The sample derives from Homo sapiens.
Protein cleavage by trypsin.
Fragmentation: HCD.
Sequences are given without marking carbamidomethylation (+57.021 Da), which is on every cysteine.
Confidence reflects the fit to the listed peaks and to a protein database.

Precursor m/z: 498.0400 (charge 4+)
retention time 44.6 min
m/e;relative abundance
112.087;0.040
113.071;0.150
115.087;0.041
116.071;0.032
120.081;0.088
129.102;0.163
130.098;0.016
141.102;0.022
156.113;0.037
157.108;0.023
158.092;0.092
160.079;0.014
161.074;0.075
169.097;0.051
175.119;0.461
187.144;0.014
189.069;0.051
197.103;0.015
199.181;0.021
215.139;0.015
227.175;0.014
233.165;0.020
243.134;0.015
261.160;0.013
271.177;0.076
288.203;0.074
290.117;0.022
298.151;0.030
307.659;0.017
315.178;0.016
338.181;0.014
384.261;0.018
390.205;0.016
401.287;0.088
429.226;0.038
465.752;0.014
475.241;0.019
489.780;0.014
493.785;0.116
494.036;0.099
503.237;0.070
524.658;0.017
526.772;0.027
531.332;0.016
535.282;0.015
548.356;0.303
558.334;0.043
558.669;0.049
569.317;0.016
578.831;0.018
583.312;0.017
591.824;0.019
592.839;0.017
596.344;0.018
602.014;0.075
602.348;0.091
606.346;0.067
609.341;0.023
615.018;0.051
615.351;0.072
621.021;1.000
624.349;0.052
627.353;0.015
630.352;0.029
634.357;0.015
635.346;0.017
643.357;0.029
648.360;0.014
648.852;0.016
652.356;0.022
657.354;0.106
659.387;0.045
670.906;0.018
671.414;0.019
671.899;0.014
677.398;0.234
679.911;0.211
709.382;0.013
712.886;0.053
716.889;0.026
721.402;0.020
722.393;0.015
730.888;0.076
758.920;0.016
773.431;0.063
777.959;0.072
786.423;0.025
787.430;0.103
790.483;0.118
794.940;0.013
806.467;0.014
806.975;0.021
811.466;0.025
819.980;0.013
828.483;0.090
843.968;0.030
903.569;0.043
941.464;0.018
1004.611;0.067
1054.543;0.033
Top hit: KGMTGRPTRTLIEFLLR
Estimated confidence: 0.99
Modifications: none
Elemental formula: C88H153N27O23S
Monoisotopic mass: 1988.1353 Da
Explained intensity: 70%
Cleavages seen: 12 of 16
Precursor neutral mass: 1988.131 Da
Order not fixed by the main ion series: T4-R6, P7-R9
Peak identities: y1 175.12, y2 288.20, y3 401.29, y4 548.36, y5 677.40, y6 790.48, y7 903.57, y8 1004.61, y11(2+) 679.91, y14(3+) 558.33, y15(3+) 602.01, y16(3+) 621.02, b13(2+) 721.40, b14(2+) 794.94, y1-H2O 157.11, y1-NH3 158.09, y2-NH3 271.18, y3-NH3 384.26, y4-NH3 531.33, y5-H2O 659.39, y11-H2O(2+) 670.91, y13-NH3(2+) 777.96, y14-NH3(2+) 828.48, b2-NH3 169.10, b6-NH3(2+) 307.66, b10-NH3(2+) 535.28, b11-NH3(2+) 591.82, b12-NH3(2+) 648.36, b13-NH3(2+) 712.89, b14-NH3(2+) 786.42, precursor-NH3(4+) 493.79, internal-GM-CO 161.07, internal-TL-CO 187.14, internal-GM 189.07, internal-LI-CO 199.18, internal-TL 215.14, internal-LI 227.18, internal-FL-CO 233.17, internal-IE 243.13, internal-FL 261.16, internal-GMT 290.12, internal-TGR 315.18, internal-IEF 390.21, R-NH3 immonium 112.09, F immonium 120.08, precursor-NH3(4+) M+1 494.04, y14(3+) M+1 558.67, y15(3+) M+1 602.35, y11-H2O(2+) M+1 671.41